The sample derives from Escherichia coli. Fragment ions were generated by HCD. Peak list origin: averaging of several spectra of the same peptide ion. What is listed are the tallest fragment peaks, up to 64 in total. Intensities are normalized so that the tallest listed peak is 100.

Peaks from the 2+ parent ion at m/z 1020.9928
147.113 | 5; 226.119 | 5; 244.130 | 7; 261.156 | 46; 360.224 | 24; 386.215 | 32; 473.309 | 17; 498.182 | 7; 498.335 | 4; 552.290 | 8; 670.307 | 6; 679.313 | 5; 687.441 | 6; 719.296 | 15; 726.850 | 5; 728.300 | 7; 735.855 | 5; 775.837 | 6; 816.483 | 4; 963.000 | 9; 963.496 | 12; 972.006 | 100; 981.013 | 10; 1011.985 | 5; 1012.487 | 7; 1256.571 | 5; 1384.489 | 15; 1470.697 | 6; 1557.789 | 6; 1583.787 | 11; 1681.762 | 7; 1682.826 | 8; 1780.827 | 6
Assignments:
precursor-98^2+: 972.006
y2: 261.156
b3: 386.215
y3: 360.224
y4: 473.309
b12-18^2+: 719.296
b14-98: 1583.787
b5-98: 552.290
b14: 1681.762
b12^2+: 728.300
precursor-17^2+: 1012.487
y2-17: 244.130
y6: 687.441
b13-98: 1470.697
b13-18^2+: 775.837
b15: 1780.827
y14-98: 1557.789
b12-98^2+: 679.313
y1: 147.113
b11-98: 1256.571
precursor-18^2+: 1011.985
b13-98^2+: 735.855
y7: 816.483
Call: TQRPS(+79.97)TC(+57.02)NTVETLLVNK
P(correct): 0.65
Runners-up: TQRPST(+79.97)C(+57.02)NTVETLLVNK [0.20]; TQRPSTC(+57.02)NT(+79.97)VETLLVNK [0.15]
Taxon: Escherichia coli